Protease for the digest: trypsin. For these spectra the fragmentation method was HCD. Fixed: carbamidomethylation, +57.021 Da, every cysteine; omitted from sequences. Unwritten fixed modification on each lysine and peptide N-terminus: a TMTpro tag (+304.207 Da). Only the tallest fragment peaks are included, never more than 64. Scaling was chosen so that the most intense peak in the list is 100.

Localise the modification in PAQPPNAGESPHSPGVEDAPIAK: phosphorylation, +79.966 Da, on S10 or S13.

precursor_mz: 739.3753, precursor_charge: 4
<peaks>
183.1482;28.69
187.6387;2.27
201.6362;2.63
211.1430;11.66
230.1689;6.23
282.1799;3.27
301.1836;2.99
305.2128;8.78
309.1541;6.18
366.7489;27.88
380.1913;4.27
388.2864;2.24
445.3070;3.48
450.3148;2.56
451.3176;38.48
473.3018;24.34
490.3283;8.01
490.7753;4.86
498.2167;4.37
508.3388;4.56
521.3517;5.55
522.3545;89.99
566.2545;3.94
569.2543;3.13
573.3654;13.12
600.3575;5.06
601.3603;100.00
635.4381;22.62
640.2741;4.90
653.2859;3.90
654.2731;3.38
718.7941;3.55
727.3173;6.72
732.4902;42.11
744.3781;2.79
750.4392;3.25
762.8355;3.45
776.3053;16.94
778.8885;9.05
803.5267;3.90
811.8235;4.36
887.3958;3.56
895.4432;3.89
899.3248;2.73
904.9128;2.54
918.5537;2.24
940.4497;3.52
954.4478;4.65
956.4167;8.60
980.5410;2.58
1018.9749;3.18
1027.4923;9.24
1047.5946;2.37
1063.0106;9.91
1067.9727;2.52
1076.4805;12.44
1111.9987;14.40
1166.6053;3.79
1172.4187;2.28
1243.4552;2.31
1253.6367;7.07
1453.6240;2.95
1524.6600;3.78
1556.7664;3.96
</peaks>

The signal assigned to b12++ at 744.3781 and b10+ at 1253.6367 is compatible with S13 and not with S10. Site assignment: S13 (PAQPPNAGESPHS[Phospho]PGVEDAPIAK).

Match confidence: very strong, 98%
Assignments:
| m/z | ion |
|---|---|
| 451.3176 | y1+ |
| 522.3545 | y2+ |
| 635.4381 | y3+ |
| 732.4902 | y4+ |
| 366.7489 | y4++ |
| 803.5267 | y5+ |
| 918.5537 | y6+ |
| 1047.5946 | y7+ |
| 473.3018 | b2+ |
| 601.3603 | b3+ |
| 980.5410 | b7+ |
| 1166.6053 | b9+ |
| 1253.6367 | b10+ |
| 744.3781 | b12++ |
| 904.9128 | b15++ |
| 954.4478 | b16++ |
| 1018.9749 | b17++ |
| 1076.4805 | b18++ |
| 1111.9987 | b19++ |
| 1556.7664 | b13-H3PO4+ |
| 778.8885 | b13-H3PO4++ |
| 1027.4923 | b18-H3PO4++ |
| 1067.9727 | b18-NH3++ |
| 1063.0106 | b19-H3PO4++ |
| 445.3070 | a2+ |
| 573.3654 | a3+ |
| 183.1482 | internal-PI-CO |
| 211.1430 | internal-PI |
| 282.1799 | internal-API |
| 309.1541 | internal-PPN |
| 380.1913 | internal-PPNA |
| 498.2167 | internal-PGVED |
| 566.2545 | internal-PPNAGE |
| 569.2543 | internal-PGVEDA |
| 305.2128 | cleaved tag |